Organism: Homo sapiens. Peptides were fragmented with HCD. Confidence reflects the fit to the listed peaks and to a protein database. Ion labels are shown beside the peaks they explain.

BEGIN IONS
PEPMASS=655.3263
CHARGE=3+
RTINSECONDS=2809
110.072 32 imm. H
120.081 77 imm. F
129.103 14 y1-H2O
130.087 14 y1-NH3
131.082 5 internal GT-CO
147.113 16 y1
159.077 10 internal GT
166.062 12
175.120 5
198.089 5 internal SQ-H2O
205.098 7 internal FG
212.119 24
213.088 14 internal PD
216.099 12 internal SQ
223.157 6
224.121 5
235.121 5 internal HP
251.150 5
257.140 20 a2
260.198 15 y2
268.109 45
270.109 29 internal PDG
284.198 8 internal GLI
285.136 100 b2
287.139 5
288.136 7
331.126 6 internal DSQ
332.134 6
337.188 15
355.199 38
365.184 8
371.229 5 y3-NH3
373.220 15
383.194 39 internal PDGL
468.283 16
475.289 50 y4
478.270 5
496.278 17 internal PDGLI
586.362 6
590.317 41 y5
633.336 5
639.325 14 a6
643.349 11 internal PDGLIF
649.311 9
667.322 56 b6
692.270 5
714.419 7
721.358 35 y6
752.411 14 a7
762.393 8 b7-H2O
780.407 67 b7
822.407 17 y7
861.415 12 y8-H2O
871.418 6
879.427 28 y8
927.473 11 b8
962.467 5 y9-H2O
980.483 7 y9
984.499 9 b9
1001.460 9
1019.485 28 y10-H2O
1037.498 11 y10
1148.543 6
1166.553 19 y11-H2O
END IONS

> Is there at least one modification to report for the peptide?
No, none to report.

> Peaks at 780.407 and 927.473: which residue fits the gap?
A difference of 147.066 is observed; it matches phenylalanine (F), residue mass 147.068.

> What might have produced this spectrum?
FHPDGLIFGTGTMDSQIK - 0.99